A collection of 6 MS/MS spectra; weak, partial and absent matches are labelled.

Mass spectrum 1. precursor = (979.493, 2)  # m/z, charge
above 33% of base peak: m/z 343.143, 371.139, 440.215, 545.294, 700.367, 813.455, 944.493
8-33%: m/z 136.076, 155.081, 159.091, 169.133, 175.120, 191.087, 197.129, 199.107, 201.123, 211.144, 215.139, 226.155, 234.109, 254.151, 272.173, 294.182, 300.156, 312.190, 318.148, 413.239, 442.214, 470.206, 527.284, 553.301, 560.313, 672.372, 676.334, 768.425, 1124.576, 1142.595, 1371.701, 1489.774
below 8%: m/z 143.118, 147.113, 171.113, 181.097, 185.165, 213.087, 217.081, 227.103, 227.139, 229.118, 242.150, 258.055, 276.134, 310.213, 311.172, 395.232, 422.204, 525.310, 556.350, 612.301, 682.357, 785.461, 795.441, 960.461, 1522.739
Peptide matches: unassigned
Observed mass: 1956.971 Da

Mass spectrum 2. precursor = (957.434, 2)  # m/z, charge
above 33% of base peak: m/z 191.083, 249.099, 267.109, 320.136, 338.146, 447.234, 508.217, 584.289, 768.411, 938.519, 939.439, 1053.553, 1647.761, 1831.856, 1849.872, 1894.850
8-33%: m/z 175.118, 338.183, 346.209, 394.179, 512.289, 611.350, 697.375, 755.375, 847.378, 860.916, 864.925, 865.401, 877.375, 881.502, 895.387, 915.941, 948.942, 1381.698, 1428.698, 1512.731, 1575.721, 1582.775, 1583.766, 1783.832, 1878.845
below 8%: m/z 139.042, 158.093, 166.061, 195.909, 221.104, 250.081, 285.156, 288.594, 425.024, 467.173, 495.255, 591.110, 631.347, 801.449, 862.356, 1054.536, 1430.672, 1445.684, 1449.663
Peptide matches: none found
Observed mass: 1912.853 Da

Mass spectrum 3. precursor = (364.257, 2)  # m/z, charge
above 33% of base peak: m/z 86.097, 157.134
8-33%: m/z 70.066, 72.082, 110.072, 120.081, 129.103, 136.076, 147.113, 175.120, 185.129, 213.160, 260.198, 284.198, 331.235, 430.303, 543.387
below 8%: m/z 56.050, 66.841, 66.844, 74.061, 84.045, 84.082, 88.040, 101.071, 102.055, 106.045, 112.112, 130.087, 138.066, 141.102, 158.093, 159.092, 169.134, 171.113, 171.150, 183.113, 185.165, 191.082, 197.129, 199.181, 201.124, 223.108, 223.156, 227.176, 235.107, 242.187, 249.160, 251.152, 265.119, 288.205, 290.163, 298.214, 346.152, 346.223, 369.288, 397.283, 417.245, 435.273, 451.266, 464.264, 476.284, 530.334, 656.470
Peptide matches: {"ALLVAIK": "probable, 90%"}
Calculated monoisotopic mass: 726.5004 Da; Bond coverage: 6 of 6; Protein match: Dihydrolipoamide acetyltransferase component of pyruvate dehydrogenase complex (pdhC, A0ABY3Z3B4); Organism: Streptomyces rimosus; Observed mass: 726.499 Da; Stretches of unproven order: none
Annotated peaks: 147.113 y1 | 260.198 y2 | 331.235 y3 | 430.303 y4 | 543.387 y5 | 656.470 y6 | 185.129 b2 | 298.214 b3 | 397.283 b4 | 129.103 y1-18 | 130.087 y1-17 | 242.187 y2-18 | 157.134 a2 | 369.288 a4 | 171.113 internal VA | 185.165 internal LV-28 | 199.181 internal LL-28 | 213.160 internal LV | 227.176 internal LL | 284.198 internal LVA | 72.082 immonium V | 84.082 immonium K-17 | 86.097 immonium L/I

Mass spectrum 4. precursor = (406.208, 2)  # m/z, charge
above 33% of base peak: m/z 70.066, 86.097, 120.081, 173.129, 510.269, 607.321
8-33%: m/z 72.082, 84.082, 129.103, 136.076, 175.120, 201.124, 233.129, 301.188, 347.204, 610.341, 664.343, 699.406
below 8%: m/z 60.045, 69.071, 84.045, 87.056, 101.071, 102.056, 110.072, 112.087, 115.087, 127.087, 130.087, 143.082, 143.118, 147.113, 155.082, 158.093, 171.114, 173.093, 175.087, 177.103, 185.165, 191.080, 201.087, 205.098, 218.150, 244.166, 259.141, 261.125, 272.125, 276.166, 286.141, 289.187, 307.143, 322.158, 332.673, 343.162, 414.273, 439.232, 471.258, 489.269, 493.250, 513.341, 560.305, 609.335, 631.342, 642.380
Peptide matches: {"FGPYATR": "confident, 98%"}
Calculated monoisotopic mass: 810.4024 Da; Bond coverage: 6 of 6; Protein match: SPOR domain-containing protein (SRIMR7_29605, A0ABY3Z865); Organism: Streptomyces rimosus; Observed mass: 810.401 Da; Stretches of unproven order: none
Annotated peaks: 175.120 y1 | 276.166 y2 | 347.204 y3 | 510.269 y4 | 607.321 y5 | 664.343 y6 | 332.673 y6^2 | 205.098 b2 | 158.093 y1-17 | 259.141 y2-17 | 177.103 a2 | 127.087 internal GP-28 | 155.082 internal GP | 173.093 internal AT | 233.129 internal PY-28 | 261.125 internal PY | 70.066 immonium P | 112.087 immonium R-17 | 120.081 immonium F | 136.076 immonium Y

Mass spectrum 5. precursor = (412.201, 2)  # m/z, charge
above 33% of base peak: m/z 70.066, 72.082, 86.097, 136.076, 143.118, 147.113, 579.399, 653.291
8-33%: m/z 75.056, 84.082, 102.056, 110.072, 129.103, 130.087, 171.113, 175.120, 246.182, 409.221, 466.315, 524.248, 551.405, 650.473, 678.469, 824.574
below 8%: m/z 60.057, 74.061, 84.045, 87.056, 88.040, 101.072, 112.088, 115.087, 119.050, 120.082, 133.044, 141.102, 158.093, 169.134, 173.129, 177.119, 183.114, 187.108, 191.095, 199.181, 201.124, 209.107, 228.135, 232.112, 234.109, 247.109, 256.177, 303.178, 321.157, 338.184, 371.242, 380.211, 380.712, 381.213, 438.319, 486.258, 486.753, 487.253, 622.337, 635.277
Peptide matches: {"GIEDAYR": "probable, 85%", "anything else": "unlikely, 15%"}
Calculated monoisotopic mass: 822.3872 Da; Bond coverage: 5 of 6; Protein match: DNA gyrase subunit A (gyrA2, A0ABY3Z2N0); Organism: Streptomyces rimosus; Observed mass: 822.387 Da; Stretches of unproven order: G1-I2
Annotated peaks: 175.120 y1 | 338.184 y2 | 409.221 y3 | 524.248 y4 | 653.291 y5 | 171.113 b2 | 158.093 y1-17 | 321.157 y2-17 | 635.277 y5-18 | 143.118 a2 | 84.045 immonium E-18 | 86.097 immonium L/I | 88.040 immonium D | 102.056 immonium E | 112.088 immonium R-17 | 136.076 immonium Y

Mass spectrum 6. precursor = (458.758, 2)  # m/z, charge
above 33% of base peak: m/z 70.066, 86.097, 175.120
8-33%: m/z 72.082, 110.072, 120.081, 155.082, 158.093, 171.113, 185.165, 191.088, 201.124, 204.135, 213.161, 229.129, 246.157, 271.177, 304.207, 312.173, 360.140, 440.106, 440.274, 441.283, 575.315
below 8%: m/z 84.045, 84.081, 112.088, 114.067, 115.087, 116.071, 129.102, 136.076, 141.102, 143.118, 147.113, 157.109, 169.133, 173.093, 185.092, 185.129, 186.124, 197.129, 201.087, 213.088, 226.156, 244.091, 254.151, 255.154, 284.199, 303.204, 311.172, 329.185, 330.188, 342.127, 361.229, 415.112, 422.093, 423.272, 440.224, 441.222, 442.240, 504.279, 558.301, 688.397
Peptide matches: unidentified
Observed mass: 915.501 Da

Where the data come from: This one is from Streptomyces rimosus subsp. rimosus. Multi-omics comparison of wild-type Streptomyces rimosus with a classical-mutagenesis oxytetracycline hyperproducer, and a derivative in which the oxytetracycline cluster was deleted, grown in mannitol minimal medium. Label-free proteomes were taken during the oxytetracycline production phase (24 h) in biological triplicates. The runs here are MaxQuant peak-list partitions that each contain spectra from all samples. The proteins were cleaved with trypsin. Spectra were acquired on Q Exactive HF. Where isotope peaks gave a fragment's charge, it was converted to its singly charged m/z.